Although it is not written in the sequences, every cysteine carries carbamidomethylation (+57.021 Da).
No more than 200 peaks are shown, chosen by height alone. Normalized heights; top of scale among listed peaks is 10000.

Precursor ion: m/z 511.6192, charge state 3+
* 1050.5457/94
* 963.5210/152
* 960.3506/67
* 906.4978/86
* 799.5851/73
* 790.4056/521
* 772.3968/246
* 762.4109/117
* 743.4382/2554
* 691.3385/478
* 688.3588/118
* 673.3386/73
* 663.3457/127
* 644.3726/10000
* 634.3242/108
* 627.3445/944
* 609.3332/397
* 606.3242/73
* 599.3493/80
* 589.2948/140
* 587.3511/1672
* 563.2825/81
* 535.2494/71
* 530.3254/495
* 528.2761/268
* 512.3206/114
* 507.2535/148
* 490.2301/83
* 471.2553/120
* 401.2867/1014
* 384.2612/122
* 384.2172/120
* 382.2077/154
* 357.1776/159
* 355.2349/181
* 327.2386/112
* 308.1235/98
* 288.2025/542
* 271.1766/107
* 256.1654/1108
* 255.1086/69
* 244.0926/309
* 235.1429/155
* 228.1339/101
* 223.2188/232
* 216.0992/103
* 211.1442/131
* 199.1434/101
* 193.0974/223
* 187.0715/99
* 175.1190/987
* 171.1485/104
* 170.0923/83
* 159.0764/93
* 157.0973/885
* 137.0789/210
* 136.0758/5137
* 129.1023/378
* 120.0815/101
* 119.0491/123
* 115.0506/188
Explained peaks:
175.1190 → y1 +R
288.2025 → y2 +L
401.2867 → y3 +L
530.3254 → y4 +E
587.3511 → y5 +G
644.3726 → y6 +G
743.4382 → y7 +V
906.4978 → y8 +Y
963.5210 → y9 +G
1050.5457 → y10 +S
157.0973 → b2 +VG
256.1654 → b3 +V
355.2349 → b4 +V
627.3445 → b8
790.4056 → b9 +Y
271.1766 → y2-NH3
384.2612 → y3-NH3
512.3206 → y4-H2O
609.3332 → b8-H2O
772.3968 → b9-H2O
129.1023 → a2
327.2386 → a4
599.3493 → a8
762.4109 → a9
115.0506 → GG internal
159.0764 → AS internal
171.1485 → VV-CO internal
187.0715 → GE internal
199.1434 → VV internal
216.0992 → GAS internal
228.1339 → VGA internal
244.0926 → GGE internal
308.1235 → SGY internal
357.1776 → GGEL internal
136.0758 → immonium Y
137.0789 → immonium Y+i
Candidates:
- VGVVGASGYVGGELLR (confidence 0.99)
Modifications: none
Molecular formula: C68H113N19O21
Monoisotopic mass: 1531.8358 Da
Precursor error: -0.0 ppm
Intensity explained: 90%
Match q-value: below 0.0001
Protein: Putative [LysW]-L-2-aminoadipate/[LysW]-L-glutamate phosphate reductase (argC, A0A060HRX8)
Observed mass: 1531.836 Da
Residues the ladder does not order: V1-G2, G5-A6

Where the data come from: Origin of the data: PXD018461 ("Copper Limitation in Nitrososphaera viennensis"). Derived from Nitrososphaera viennensis EN76. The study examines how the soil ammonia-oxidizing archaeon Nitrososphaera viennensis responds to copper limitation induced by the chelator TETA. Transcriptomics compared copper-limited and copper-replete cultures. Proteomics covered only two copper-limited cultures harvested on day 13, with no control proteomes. Sample details: strain: EN76; material: cells; treatment: copper limitation (TETA chelator); time: 13 days; extract: TRIzol protein extract. Cleaved with trypsin. Measurements were performed with Q Exactive Plus as the instrument. Charge deconvolution was applied to those fragments whose charge was readable.